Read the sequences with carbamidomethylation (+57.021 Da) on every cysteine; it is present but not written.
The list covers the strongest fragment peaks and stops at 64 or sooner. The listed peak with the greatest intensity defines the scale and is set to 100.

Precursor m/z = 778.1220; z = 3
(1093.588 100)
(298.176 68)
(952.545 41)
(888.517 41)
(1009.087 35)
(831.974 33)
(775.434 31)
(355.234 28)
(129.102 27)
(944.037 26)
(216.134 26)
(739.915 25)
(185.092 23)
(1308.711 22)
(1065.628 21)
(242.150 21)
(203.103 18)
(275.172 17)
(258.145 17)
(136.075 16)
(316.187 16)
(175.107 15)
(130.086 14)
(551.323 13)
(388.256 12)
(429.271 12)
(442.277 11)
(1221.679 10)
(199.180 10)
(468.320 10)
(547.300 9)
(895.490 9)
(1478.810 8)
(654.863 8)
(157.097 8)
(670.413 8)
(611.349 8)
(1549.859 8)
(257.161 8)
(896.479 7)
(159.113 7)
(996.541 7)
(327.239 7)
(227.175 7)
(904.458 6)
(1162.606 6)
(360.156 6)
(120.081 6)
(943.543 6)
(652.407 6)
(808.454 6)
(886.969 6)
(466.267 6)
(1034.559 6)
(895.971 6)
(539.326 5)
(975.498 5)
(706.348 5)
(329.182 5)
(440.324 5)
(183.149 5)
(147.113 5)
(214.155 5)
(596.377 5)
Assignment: TTLLQLLAGISKPTSGSIYIQK (prob. 0.99)
Modified residues: none | Molecular formula: C106H182N26O32 | Theoretical neutral mass: 2331.3413 Da | Share of listed intensity explained: 88% | From protein: ABC transporter I member 11 (KIW84_035469, A0A9D4Y1D5) | Species: Pisum sativum | Precursor neutral mass: 2331.344 Da
Annotated peaks:
(1093.588 100) "y10"
(298.176 68) "b3-H2O"
(952.545 41) "y18++"
(888.517 41) "y17++"
(1009.087 35) "y19++"
(831.974 33) "y16++"
(775.434 31) "y15++"
(355.234 28) "internal LLQ"
(129.102 27) "y1-H2O"
(944.037 26) "y18-NH3++"
(216.134 26) "internal SK"
(739.915 25) "y14++"
(185.092 23) "b2-H2O"
(1308.711 22) "y12"
(1065.628 21) "y20++"
(242.150 21) "internal LQ"
(203.103 18) "b2"
(275.172 17) "y2"
(258.145 17) "y2-NH3"
(136.075 16) "imm. Y"
(316.187 16) "b3"
(175.107 15) "a2"
(130.086 14) "y1-NH3"
(551.323 13) "y4"
(388.256 12) "y3"
(429.271 12) "b4"
(442.277 11) "?"
(1221.679 10) "y11"
(199.180 10) "internal LL-CO"
(468.320 10) "internal LLQL"
(547.300 9) "y10++"
(895.490 9) "y8"
(1478.810 8) "y14"
(654.863 8) "y12++"
(157.097 8) "?"
(670.413 8) "b6"
(611.349 8) "y11++"
(1549.859 8) "y15"
(257.161 8) "y2-H2O"
(896.479 7) "?"
(159.113 7) "?"
(996.541 7) "y9"
(327.239 7) "?"
(227.175 7) "internal LL"
(904.458 6) "?"
(1162.606 6) "?"
(360.156 6) "?"
(120.081 6) "?"
(943.543 6) "y18-H2O++"
(652.407 6) "b6-H2O"
(808.454 6) "y7"
(886.969 6) "?"
(466.267 6) "?"
(1034.559 6) "?"
(895.971 6) "?"
(539.326 5) "?"
(975.498 5) "?"
(706.348 5) "?"
(329.182 5) "internal AGIS"
(440.324 5) "?"
(183.149 5) "?"
(147.113 5) "y1"
(214.155 5) "internal LQ-CO"
(596.377 5) "?"

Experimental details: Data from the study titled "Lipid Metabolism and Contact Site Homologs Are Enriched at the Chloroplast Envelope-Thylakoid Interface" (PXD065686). The sample material stems from Lathyrus oleraceus. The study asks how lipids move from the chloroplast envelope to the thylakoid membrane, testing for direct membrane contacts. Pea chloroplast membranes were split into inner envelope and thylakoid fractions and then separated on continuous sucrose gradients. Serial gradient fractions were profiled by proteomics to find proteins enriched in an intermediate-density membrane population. Sample details: material: chloroplast membrane fraction; extract: sucrose gradient membrane fraction, in-gel tryptic digest. Cleaved with trypsin. MS/MS acquired on Orbitrap Eclipse.